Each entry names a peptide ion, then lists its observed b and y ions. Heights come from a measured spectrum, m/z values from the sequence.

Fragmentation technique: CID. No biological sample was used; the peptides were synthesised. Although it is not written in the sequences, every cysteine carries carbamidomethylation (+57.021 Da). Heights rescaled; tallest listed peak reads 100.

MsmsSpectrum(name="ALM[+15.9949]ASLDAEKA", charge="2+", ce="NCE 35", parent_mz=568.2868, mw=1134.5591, ms2=[
    (218.1499,7,"y2"),
    (332.1638,51,"b3"),
    (347.1925,3,"y3"),
    (403.2010,18,"b4"),
    (418.2296,10,"y4"),
    (490.2330,5,"b5"),
    (523.7630,10,"b10++"),
    (532.7682,2,"y10++"),
    (533.2566,16,"y5"),
    (603.3171,5,"b6"),
    (646.3406,15,"y6"),
    (718.3440,8,"b7"),
    (733.3727,58,"y7"),
    (789.3811,3,"b8"),
    (804.4098,100,"y8"),
    (918.4237,40,"b9")
])

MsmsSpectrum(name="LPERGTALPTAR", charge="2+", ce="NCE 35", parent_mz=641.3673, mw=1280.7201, ms2=[
    (211.1441,2,"b2"),
    (246.1561,3,"y2"),
    (314.6925,1,"y6++"),
    (340.1867,5,"b3"),
    (347.2037,2,"y3"),
    (363.2007,2,"b7++"),
    (365.2163,1,"y7++"),
    (393.7271,1,"y8++"),
    (419.7427,2,"b8++"),
    (444.2565,32,"y4"),
    (468.2691,5,"b9++"),
    (471.7776,100,"y9++"),
    (496.2878,21,"b4"),
    (518.7929,13,"b10++"),
    (536.2989,14,"y10++"),
    (553.3093,6,"b5"),
    (554.3115,8,"b11++"),
    (557.3406,17,"y5"),
    (584.8253,59,"y11++"),
    (628.3777,27,"y6"),
    (654.3569,3,"b6"),
    (725.3940,22,"b7"),
    (729.4254,13,"y7"),
    (786.4468,71,"y8"),
    (838.4781,75,"b8"),
    (942.5479,2,"y9"),
    (1036.5786,9,"b10"),
    (1071.5906,1,"y10"),
    (1107.6157,27,"b11")
])

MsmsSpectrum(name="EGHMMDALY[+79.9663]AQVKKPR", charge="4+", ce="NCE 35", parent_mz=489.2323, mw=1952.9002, ms2=[
    (272.1717,1,"y2"),
    (351.1227,1,"b6++"),
    (357.1900,7,"y8+++"),
    (378.2480,5,"y6++"),
    (386.6413,2,"b7++"),
    (394.8847,34,"y9+++"),
    (400.2667,1,"y3"),
    (413.7665,12,"y7++"),
    (418.5637,20,"y10+++"),
    (443.1833,6,"b8++"),
    (456.9060,4,"y11+++"),
    (535.2814,100,"y8++"),
    (591.8234,40,"y9++"),
    (627.4301,18,"y5"),
    (684.8554,9,"y11++"),
    (701.2382,2,"b6"),
    (755.4886,8,"y6"),
    (772.2753,4,"b7")
])

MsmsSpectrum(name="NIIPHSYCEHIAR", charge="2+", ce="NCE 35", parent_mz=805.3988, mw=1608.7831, ms2=[
    (341.2183,6,"b3"),
    (496.2990,3,"y4"),
    (575.3300,1,"b5"),
    (586.7669,11,"y9++"),
    (626.2824,16,"b10++"),
    (635.2933,100,"y10++"),
    (662.3621,2,"b6"),
    (682.8244,2,"b11++"),
    (691.8353,19,"y11++"),
    (748.3774,1,"y12++"),
    (785.3723,3,"y6"),
    (948.4356,5,"y7"),
    (1035.4677,14,"y8"),
    (1114.4987,2,"b9"),
    (1172.5266,4,"y9"),
    (1251.5575,2,"b10"),
    (1269.5793,57,"y10"),
    (1382.6633,2,"y11"),
    (1435.6787,1,"b12")
])

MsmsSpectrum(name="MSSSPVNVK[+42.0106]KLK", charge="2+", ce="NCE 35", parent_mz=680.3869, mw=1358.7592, ms2=[
    (219.0798,5,"b2"),
    (260.1969,6,"y2"),
    (306.1118,2,"b3"),
    (388.2918,9,"y3"),
    (393.1439,10,"b4"),
    (435.7922,1,"y7++"),
    (484.3186,39,"y8++"),
    (490.1966,2,"b5"),
    (527.8346,34,"y9++"),
    (558.3973,21,"y4"),
    (571.3506,49,"y10++"),
    (589.2650,4,"b6"),
    (607.3341,4,"b11++"),
    (614.8666,36,"y11++"),
    (657.4658,15,"y5"),
    (703.3079,3,"b7"),
    (771.5087,23,"y6"),
    (802.3763,4,"b8"),
    (870.5771,8,"y7"),
    (967.6299,100,"y8"),
    (972.4819,4,"b9"),
    (1054.6619,15,"y9"),
    (1100.5769,5,"b10"),
    (1141.6940,11,"y10"),
    (1213.6609,15,"b11"),
    (1228.7260,6,"y11")
])

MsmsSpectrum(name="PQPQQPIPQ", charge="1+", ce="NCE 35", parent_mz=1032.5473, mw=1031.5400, ms2=[
    (451.2299,5,"b4"),
    (454.2660,13,"y4"),
    (579.2885,41,"b5"),
    (582.3246,6,"y5"),
    (676.3413,5,"b6"),
    (789.4254,94,"b7"),
    (807.4359,100,"y7"),
    (886.4781,11,"b8"),
    (935.4945,1,"y8")
])